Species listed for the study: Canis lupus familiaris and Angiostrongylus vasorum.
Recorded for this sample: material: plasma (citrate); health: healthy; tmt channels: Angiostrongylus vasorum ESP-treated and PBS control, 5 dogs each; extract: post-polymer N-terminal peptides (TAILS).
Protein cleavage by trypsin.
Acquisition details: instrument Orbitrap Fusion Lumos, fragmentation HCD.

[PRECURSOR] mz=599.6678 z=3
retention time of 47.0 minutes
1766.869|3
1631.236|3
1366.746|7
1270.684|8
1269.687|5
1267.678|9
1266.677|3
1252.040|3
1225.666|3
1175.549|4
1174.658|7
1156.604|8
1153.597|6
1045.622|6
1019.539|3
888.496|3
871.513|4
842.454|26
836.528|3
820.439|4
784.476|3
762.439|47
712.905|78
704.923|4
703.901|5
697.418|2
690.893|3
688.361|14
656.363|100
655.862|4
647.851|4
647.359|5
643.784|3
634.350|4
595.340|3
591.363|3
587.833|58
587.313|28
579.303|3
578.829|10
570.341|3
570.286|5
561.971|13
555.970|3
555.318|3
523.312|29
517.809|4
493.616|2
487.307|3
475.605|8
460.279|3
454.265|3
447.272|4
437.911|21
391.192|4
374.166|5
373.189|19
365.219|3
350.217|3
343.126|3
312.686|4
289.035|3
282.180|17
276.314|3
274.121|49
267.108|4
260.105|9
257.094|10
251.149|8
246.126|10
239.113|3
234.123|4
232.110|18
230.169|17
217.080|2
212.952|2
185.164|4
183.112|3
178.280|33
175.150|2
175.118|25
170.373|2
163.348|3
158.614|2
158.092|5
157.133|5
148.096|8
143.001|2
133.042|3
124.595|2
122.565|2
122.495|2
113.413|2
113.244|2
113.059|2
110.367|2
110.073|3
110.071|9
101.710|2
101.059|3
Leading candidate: LC[+57.0215]VLHEK[+229.1629]TPVSER 99%
PTMs: carbamidomethylation on C2 and a TMT 6/10/11-plex tag on K7
Formula: C75[13C]4H134N21[15N]O23S
Calculated mass: 1795.9817 Da
Intensity explained: 70%
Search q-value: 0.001
Observed mass: 1795.982 Da
Order not fixed by the main ion series: P9-V10, S11-E12
What each peak is: Imm-H at 110.071; Imm-C(cam) at 133.042; y1-NH3 at 158.092; y1 at 175.118; int. SE at 217.080; intact tag at 230.169; int. C[+57.0215]V-CO at 232.110; int. HE-CO at 239.113; a2 at 246.126; int. LH at 251.149; int. C[+57.0215]V at 260.105; int. HE at 267.108; b2 at 274.121; int. VLH at 350.217; b3 at 373.189; y3-NH3 at 374.166; y3 at 391.192; y10^3 at 475.605; int. EK[+229.1629] at 487.307; y7^2 at 523.312; b7^2 at 555.318; y12^3 at 561.971; y5-NH3 at 570.286; y8-H2O^2 at 578.829; y5 at 587.313; y8^2 at 587.833; y9-H2O^2 at 647.359; y9-NH3^2 at 647.851; y9^2 at 656.363; y6 at 688.361; b10^2 at 703.901; y10^2 at 712.905; y11^2 at 762.439; y12^2 at 842.454; y7 at 1045.622; y8 at 1174.658